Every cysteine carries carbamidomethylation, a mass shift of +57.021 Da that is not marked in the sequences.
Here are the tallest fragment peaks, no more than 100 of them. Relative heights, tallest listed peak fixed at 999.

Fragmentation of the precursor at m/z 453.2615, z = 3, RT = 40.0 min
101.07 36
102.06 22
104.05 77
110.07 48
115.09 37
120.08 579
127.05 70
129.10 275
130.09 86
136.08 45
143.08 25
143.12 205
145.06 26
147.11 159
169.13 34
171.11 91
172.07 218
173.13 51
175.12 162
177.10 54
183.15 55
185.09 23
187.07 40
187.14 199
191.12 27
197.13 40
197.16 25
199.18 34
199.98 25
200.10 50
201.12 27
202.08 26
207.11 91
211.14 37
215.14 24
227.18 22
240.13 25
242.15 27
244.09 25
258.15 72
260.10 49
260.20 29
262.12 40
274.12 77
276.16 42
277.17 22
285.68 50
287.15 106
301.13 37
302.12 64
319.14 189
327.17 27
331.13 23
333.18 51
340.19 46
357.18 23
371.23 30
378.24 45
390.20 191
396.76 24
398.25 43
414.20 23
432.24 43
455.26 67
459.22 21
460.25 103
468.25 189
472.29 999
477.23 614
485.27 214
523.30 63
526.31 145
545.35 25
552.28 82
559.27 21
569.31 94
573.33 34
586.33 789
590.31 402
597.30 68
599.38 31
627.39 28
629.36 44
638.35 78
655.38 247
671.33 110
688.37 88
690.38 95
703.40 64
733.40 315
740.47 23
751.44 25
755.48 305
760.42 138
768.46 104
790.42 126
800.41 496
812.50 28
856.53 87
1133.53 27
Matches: {"KLENIGLLSGGEK": "99%"}
Modifications: none; Calculated monoisotopic mass: 1356.7613 Da; Error: +1.0 ppm; Observed mass: 1356.763 Da
Peak assignments: y1 (147.11) | y2 (276.16) | y3 (333.18) | y4 (390.20) | y5 (477.23) | y6 (590.31) | y7 (703.40) | y8 (760.42) | b3 (371.23) | b4 (485.27) | b6 (655.38) | b7 (768.46) | y1-H2O (129.10) | y1-NH3 (130.09) | y2-H2O (258.15) | y5-H2O (459.22) | y6-NH3²⁺ (287.15) | b4-NH3 (468.25) | b6-NH3 (638.35) | b7-NH3 (751.44) | a6 (627.39) | int(SGG) (202.08) | int(GGE) (244.09) | int(SGGE) (331.13) | int(LEN) (357.18) | int(ENIG) (414.20) | imm E (102.06)
Likely also present: NGFNPLSR/2 at m/z 452.74, with b2 (172.07) | y1 (175.12) | b3 (319.14) | y4 (472.29) | y5 (586.33) | y6 (733.40) | y7 (790.42)

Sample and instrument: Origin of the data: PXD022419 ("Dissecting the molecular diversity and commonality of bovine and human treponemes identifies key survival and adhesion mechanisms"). Sample details: organism: Treponema phagedenis; material: cell pellet. Cleaved with trypsin. Which instrument? Q Exactive.